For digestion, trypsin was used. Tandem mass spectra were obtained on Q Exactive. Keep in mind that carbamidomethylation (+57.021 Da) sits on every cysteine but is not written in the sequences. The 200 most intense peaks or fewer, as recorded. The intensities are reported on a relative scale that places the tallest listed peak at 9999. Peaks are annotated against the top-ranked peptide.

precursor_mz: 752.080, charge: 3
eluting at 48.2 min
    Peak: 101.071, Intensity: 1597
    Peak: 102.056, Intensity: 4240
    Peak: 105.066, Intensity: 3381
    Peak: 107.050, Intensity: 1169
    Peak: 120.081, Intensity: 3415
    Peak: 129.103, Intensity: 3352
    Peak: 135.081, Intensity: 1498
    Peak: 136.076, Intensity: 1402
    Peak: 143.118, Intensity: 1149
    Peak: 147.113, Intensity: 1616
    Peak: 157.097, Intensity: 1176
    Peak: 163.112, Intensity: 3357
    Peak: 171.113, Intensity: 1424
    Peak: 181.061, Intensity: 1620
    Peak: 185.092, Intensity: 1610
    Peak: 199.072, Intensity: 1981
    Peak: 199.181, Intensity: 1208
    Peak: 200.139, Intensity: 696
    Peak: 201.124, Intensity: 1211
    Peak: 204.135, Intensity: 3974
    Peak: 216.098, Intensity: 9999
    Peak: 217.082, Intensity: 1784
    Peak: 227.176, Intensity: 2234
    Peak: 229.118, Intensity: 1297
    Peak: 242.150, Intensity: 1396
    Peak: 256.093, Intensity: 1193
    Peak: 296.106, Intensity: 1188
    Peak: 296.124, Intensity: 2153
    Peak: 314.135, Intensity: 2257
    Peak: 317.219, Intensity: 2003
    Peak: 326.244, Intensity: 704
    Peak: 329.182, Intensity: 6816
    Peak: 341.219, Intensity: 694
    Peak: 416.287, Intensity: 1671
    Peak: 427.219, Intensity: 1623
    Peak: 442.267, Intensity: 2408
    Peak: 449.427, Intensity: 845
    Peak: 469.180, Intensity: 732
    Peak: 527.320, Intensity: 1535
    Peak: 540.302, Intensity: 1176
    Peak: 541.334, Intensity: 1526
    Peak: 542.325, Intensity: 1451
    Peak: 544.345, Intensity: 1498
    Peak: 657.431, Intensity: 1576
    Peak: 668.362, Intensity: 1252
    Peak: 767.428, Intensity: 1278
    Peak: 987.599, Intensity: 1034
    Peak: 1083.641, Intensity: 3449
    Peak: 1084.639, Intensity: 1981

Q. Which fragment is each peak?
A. y1 (147.113) | y2 (204.135) | y3 (317.219) | y4 (416.287) | y5 (544.345) | y6 (657.431) | y10 (1083.641) | y10^2+ (542.325) | b2 (216.098) | b3 (329.182) | b4 (442.267) | b5 (541.334) | y1-H2O (129.103) | y5-NH3 (527.320) | b2-NH3 (199.072) | int LG-CO (143.118) | int PS-CO (157.097) | int LG (171.113) | int PS (185.092) | int LI-CO (199.181) | int VE-CO (201.124) | int SE (217.082) | int LI (227.176) | int VE (229.118) | int QL (242.150) | int SEP-H2O (296.124) | int SEP (314.135) | int LIV (326.244) | int LQV (341.219) | int PSEL (427.219) | int PSELL (540.302) | int PSELLQ (668.362) | imm. Q (101.071) | imm. E (102.056) | y10 M+1 (1084.639)

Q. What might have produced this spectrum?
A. SQLIVVEEGSEPSELLQVLGK - 99%

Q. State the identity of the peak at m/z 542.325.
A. m/z 542.325 is identified as y10^2+, representing the last 10 residues (PSELLQVLGK), charge 2+.